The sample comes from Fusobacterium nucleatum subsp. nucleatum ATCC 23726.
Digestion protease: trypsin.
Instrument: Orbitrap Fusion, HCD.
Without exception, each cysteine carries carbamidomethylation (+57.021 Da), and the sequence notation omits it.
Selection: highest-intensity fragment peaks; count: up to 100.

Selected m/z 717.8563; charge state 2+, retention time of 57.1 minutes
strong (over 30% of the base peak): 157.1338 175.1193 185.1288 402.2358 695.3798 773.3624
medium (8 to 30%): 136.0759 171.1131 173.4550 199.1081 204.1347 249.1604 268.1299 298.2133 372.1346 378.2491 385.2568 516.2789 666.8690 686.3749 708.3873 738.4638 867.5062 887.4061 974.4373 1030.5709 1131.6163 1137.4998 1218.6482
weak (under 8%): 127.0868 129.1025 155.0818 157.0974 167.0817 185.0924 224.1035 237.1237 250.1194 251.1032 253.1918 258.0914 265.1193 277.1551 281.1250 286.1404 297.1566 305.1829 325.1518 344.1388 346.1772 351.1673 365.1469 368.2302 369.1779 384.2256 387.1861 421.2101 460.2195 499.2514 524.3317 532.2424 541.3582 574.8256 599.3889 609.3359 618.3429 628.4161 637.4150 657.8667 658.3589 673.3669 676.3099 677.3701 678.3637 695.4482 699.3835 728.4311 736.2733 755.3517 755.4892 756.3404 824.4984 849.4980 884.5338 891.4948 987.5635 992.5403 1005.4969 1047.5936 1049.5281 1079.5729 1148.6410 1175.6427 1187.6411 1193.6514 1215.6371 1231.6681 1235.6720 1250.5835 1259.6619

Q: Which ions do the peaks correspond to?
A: 204.1347 [y2 +GK]; 305.1829 [y3 +T]; 402.2358 [y4 +P]; 516.2789 [y5 +N]; 676.3099 [y6 +C]; 773.3624 [y7 +P]; 387.1861 [y7^2+]; 887.4061 [y8 +N]; 974.4373 [y9 +S]; 1137.4998 [y10 +Y]; 1250.5835 [y11 +L]; 185.1288 [b2 +AI]; 298.2133 [b3 +L]; 129.1025 [y1-18]; 384.2256 [y4-18]; 499.2514 [y5-17]; 755.3517 [y7-18]; 756.3404 [y7-17]; 157.1338 [a2]; 365.1469 [int(YSN)]; 372.1346 [int(NPC)]; 136.0759 [immonium Y]

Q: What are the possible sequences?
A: AILYSNPCNPTGK, probability 0.99
Probably co-isolated: TPSTYETIRPLR (2+, m/z 717.39): 175.1193 [y1]; 199.1081 [b2]; 286.1404 [b3]; 385.2568 [y3]; 541.3582 [y4]; 755.4892 [y6]; 884.5338 [y7]; 1047.5936 [y8]; 1049.5281 [b9]; 1148.6410 [y9]; 1235.6720 [y10]; 1259.6619 [b11]